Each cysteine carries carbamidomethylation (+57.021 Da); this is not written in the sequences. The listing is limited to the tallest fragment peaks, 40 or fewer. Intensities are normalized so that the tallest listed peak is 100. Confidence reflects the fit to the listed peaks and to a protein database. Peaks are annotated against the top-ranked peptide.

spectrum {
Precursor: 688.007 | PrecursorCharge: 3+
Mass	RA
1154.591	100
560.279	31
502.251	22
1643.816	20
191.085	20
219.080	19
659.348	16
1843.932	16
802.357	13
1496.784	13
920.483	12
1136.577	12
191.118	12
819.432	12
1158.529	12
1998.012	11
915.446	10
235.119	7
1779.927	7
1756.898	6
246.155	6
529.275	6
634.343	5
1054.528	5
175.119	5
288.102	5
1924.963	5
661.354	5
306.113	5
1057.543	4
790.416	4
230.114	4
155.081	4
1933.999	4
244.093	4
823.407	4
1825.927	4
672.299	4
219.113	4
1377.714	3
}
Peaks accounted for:
- y11, 1154.591
- y15, 1643.816
- a2, 191.085
- b2, 219.080
- y17, 1843.932
- y14, 1496.784
- y9, 920.483
- y11-H2O, 1136.577
- y8, 819.432
- int(PH), 235.119
- y17-CH4SO, 1779.927
- y16, 1756.898
- y10²⁺, 529.275
- y12²⁺, 634.343
- y1, 175.119
- b3-H2O, 288.102
- b3, 306.113
- y10, 1057.543
- int(TQ), 230.114
- b2-CH4SO, 155.081
- y17-H2O, 1825.927
- y13-H2O, 1377.714
Plausible peptides:
* M[+15.9949]ASLM[+15.9949]TQIPHTSAAQTVSR	99%
Molecular formula: C84H144N26O30S2; Theoretical neutral mass: 2060.9983 Da; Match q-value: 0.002; Order not shown by the fragments: M1-A2, T6-Q7, S12-S18

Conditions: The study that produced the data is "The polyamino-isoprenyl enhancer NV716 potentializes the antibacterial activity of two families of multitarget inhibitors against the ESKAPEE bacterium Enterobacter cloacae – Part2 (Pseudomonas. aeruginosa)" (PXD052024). Sample source (organism): Pseudomonas aeruginosa BWHPSA046. Experimental condition: strain: PAO1; material: total cell lysate; extract: streptavidin enrichment of desthiobiotin-clicked proteins. Proteins were cut into peptides with trypsin. The mass spectrometer used for acquisition was Q Exactive Plus. Fragment peaks have been charge-reduced to 1+ wherever their charge could be determined.